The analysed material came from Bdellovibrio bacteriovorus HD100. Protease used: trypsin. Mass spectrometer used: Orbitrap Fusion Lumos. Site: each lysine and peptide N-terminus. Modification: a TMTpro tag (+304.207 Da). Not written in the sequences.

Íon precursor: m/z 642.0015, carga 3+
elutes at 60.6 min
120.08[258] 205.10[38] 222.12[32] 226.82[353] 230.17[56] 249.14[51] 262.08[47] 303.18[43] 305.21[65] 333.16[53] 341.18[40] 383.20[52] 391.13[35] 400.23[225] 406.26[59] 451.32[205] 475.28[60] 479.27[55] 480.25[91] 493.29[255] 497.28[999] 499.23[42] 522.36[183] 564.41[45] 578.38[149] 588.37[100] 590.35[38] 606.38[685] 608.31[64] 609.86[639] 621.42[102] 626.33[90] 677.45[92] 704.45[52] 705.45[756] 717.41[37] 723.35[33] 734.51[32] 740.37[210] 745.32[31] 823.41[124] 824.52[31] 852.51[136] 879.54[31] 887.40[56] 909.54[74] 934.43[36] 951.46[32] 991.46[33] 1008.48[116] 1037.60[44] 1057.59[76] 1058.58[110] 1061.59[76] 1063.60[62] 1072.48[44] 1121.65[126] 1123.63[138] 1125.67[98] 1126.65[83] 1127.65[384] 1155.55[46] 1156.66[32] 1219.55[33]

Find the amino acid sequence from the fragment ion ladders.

Taking the precursor at m/z 642.0015 with its charge of 3+, we get a neutral mass of 1922.983 Da.

Take water plus a proton (19.018) as the start and read the y series from the C-terminus:
y? 303.18: +284.16 = possibly Q + R
y? 400.23: +97.05 = P
y? 497.28: +97.05 = P
y? 626.33: +129.05 = E
y? 740.37: +114.04 = N
y? 887.40: +147.03 = M(+15.99)
y? 1072.48: +185.08 = possibly A + N, or G + Q
y? 1219.55: +147.07 = F
Last y ion to whole peptide (MH+): 704.44 = residues left unassigned

b fragments, read from the N-terminus, starting with one proton (1.007):
b1 406.26: +405.25 = T with the terminal +304.21
b2 493.29: +87.03 = S
b3 606.38: +113.09 = L/I
b4 705.45: +99.07 = V
b5 852.51: +147.06 = F
b6 909.54: +57.03 = G
b7 1037.60: +128.06 = Q

So far the sequence reads TSLVFGQM(ox)NEPP(284.16 Da), with masses in place of the unread parts. L stands for leucine or isoleucine, which have the same mass.

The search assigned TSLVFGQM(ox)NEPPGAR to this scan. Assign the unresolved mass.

GAR weighs 284.160, for the gap of 284.16.
The whole peptide comes to 1922.984 Da, against 1922.983 measured.

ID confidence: 99%
Annotation:
- imm. F, 120.08
- internal FG, 205.10
- y(5)(2+), 249.14
- internal M(ox)N, 262.08
- y(3), 303.18
- tag ion, 305.21
- internal FGQ, 333.16
- y(4)-17, 383.20
- internal M(ox)NE, 391.13
- y(4), 400.23
- b(1), 406.26
- b(2)-18, 475.28
- y(5)-17, 480.25
- b(2), 493.29
- y(5), 497.28
- y(9)-18(2+), 499.23
- a(3), 578.38
- b(3)-18, 588.37
- b(3), 606.38
- y(6)-18, 608.31
- y(6), 626.33
- a(4), 677.45
- b(4), 705.45
- y(7)-17, 723.35
- y(7), 740.37
- y(8)-64, 823.41
- a(5), 824.52
- b(5), 852.51
- y(8), 887.40
- b(6), 909.54
- y(9)-64, 951.46
- y(10)-64, 1008.48
- b(7), 1037.60
- y(10), 1072.48
- y(11)-64, 1155.55
- y(11), 1219.55